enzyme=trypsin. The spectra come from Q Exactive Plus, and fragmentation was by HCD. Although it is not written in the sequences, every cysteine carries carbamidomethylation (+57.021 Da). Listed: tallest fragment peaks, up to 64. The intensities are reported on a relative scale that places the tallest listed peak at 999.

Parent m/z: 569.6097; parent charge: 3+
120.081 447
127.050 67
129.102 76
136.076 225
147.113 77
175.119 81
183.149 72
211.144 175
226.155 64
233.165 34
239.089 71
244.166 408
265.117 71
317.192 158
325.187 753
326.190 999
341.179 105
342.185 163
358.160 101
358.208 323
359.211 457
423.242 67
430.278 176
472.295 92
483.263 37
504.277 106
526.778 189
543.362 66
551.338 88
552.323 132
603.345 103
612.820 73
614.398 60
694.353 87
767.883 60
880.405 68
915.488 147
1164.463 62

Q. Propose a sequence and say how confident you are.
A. GDFYTAHGEDALLAAR 99%

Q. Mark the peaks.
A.
175.119: y1
317.192: y3
430.278: y4
543.362: y5
614.398: y6
915.488: y9
526.778: y10 2+
612.820: y12 2+
694.353: y13 2+
767.883: y14 2+
1164.463: b11
120.081: Imm-F
136.076: Imm-Y